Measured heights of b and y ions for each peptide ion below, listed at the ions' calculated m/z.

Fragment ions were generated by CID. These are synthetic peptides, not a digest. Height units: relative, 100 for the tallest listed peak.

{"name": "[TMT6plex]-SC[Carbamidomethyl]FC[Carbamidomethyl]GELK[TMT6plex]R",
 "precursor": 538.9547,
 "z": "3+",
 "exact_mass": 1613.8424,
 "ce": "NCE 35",
 "ions": [[175.119,18,"y1"],[317.202,7,"b1"],[323.234,50,"y3²⁺"],[387.755,2,"y4²⁺"],[416.266,14,"y5²⁺"],[477.233,27,"b2"],[496.281,9,"y6²⁺"],[532.377,61,"y2"],[569.816,9,"y7²⁺"],[624.301,23,"b3"],[645.461,5,"y3"],[649.831,20,"y8²⁺"],[720.873,100,"b8²⁺"],[784.332,16,"b4"],[831.525,5,"y5"],[841.353,9,"b5"],[970.396,34,"b6"]]}

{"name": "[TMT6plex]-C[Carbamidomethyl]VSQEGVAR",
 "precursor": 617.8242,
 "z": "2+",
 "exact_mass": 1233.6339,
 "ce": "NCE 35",
 "ions": [[175.119,7,"y1"],[246.156,5,"y2"],[330.177,2,"y6²⁺"],[345.224,4,"y3"],[373.693,2,"y7²⁺"],[390.201,50,"b1"],[402.246,100,"y4"],[423.227,1,"y8²⁺"],[489.269,57,"b2"],[531.289,15,"y5"],[576.301,36,"b3"],[659.347,10,"y6"],[704.360,28,"b4"],[746.379,62,"y7"],[833.402,89,"b5"],[845.448,38,"y8"],[890.424,45,"b6"],[989.492,48,"b7"],[1060.529,42,"b8"]]}

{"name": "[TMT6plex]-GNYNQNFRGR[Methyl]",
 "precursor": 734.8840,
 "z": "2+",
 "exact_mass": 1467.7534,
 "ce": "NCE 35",
 "ions": [[246.156,4,"y2"],[287.192,6,"b1"],[332.188,7,"y5²⁺"],[396.217,8,"y6²⁺"],[401.235,24,"b2"],[402.257,13,"y3"],[549.326,20,"y4"],[564.298,34,"b3"],[591.792,15,"y9²⁺"],[612.310,40,"b8²⁺"],[640.820,55,"b9²⁺"],[663.369,12,"y5"],[678.341,100,"b4"],[791.427,20,"y6"],[806.399,39,"b5"],[905.470,22,"y7"],[920.442,37,"b6"],[1067.511,20,"b7"],[1068.533,21,"y8"],[1182.576,14,"y9"],[1223.612,17,"b8"],[1280.633,32,"b9"]]}

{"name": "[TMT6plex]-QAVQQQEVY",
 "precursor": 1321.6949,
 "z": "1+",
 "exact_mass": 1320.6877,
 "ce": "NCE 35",
 "ions": [[429.266,6,"b2"],[528.334,13,"b3"],[656.393,14,"b4"],[784.451,19,"b5"],[912.510,24,"b6"],[1041.553,70,"b7"],[1140.621,100,"b8"]]}

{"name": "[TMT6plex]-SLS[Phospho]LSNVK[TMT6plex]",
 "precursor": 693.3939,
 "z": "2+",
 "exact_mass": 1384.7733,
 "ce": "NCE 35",
 "ions": [[317.202,15,"b1"],[376.276,91,"y1"],[395.255,2,"y5²⁺"],[430.286,30,"b2"],[475.344,23,"y2"],[478.754,2,"y6²⁺"],[535.296,3,"y7²⁺"],[589.387,24,"y3"],[597.285,7,"b3"],[676.419,72,"y4"],[710.369,6,"b4"],[789.503,100,"y5"],[797.401,7,"b5"],[911.444,17,"b6"],[956.502,13,"y6"],[1010.512,32,"b7"],[1069.586,4,"y7"]]}

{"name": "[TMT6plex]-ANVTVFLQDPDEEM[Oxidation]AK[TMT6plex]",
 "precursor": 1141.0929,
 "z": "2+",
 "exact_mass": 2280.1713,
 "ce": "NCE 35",
 "ions": [[376.276,4,"y1"],[415.250,6,"b2"],[447.313,3,"y2"],[514.319,11,"b3"],[594.348,2,"y3"],[615.366,16,"b4"],[714.435,29,"b5"],[723.391,3,"y4"],[833.913,2,"y12²⁺"],[852.433,13,"y5"],[861.503,27,"b6"],[967.460,1,"y6"],[974.587,21,"b7"],[1064.513,83,"y7"],[1102.646,22,"b8"],[1179.540,10,"y8"],[1217.673,100,"b9"],[1307.599,5,"y9"],[1420.683,10,"y10"],[1429.752,12,"b11"],[1558.795,2,"b12"],[1567.751,15,"y11"],[1666.820,3,"y12"],[1687.838,3,"b13"],[1767.867,3,"y13"],[1905.910,1,"b15"]]}

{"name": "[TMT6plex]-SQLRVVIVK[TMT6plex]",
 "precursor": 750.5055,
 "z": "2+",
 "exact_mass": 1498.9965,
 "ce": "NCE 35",
 "ions": [[317.202,3,"b1"],[344.252,3,"y4²⁺"],[376.276,100,"y1"],[393.786,3,"y5²⁺"],[407.261,1,"b5²⁺"],[445.261,18,"b2"],[456.795,5,"b6²⁺"],[471.837,9,"y6²⁺"],[475.344,40,"y2"],[513.337,13,"b7²⁺"],[528.379,3,"y7²⁺"],[558.345,6,"b3"],[562.871,37,"b8²⁺"],[588.428,34,"y3"],[592.408,33,"y8²⁺"],[687.497,35,"y4"],[714.446,66,"b4"],[786.565,26,"y5"],[813.514,5,"b5"],[912.583,15,"b6"],[942.666,8,"y6"],[1025.667,27,"b7"],[1055.750,4,"y7"],[1124.735,67,"b8"]]}

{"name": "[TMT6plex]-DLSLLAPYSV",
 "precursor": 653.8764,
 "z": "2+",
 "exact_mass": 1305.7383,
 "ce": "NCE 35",
 "ions": [[465.234,71,"y4"],[536.271,16,"y5"],[545.313,2,"b3"],[771.481,22,"b5"],[842.518,100,"b6"],[1102.635,4,"b8"]]}

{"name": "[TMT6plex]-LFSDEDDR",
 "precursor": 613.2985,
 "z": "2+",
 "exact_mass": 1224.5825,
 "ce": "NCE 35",
 "ions": [[175.119,6,"y1"],[290.146,67,"y2"],[343.254,8,"b1"],[405.173,6,"y3"],[490.323,6,"b2"],[534.215,32,"y4"],[577.355,3,"b3"],[649.242,1,"y5"],[692.382,42,"b4"],[736.274,3,"y6"],[821.424,9,"b5"],[883.343,10,"y7"],[936.451,100,"b6"],[1051.478,27,"b7"]]}

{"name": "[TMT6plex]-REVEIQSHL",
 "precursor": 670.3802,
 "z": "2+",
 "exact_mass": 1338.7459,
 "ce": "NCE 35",
 "ions": [[269.161,8,"y2"],[356.193,7,"y3"],[372.216,2,"b4²⁺"],[386.271,4,"b1"],[484.251,4,"y4"],[492.787,10,"b6²⁺"],[515.314,5,"b2"],[536.303,17,"b7²⁺"],[597.336,13,"y5"],[604.833,87,"b8²⁺"],[614.382,100,"b3"],[726.378,3,"y6"],[743.425,15,"b4"],[825.446,3,"y7"],[856.509,9,"b5"],[954.489,2,"y8"],[984.568,17,"b6"],[1071.600,13,"b7"]]}

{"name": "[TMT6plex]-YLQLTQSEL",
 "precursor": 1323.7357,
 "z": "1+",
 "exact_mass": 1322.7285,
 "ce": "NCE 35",
 "ions": [[393.234,7,"b1"],[506.318,17,"b2"],[634.376,54,"b3"],[747.460,55,"b4"],[818.425,1,"y7"],[848.508,49,"b5"],[931.509,2,"y8"],[976.567,63,"b6"],[1063.599,45,"b7"],[1192.641,100,"b8"]]}

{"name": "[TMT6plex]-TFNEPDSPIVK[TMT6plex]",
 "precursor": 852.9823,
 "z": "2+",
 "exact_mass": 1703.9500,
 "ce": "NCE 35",
 "ions": [[331.218,7,"b1"],[376.276,27,"y1"],[475.344,20,"y2"],[478.286,7,"b2"],[588.428,3,"y3"],[592.329,18,"b3"],[685.481,24,"y4"],[721.372,67,"b4"],[772.513,100,"y5"],[818.425,2,"b5"],[887.540,3,"y6"],[933.452,93,"b6"],[984.593,70,"y7"],[1020.484,14,"b7"],[1113.635,6,"y8"],[1117.536,1,"b8"],[1227.678,8,"y9"],[1230.620,12,"b9"],[1329.689,17,"b10"],[1374.747,8,"y10"]]}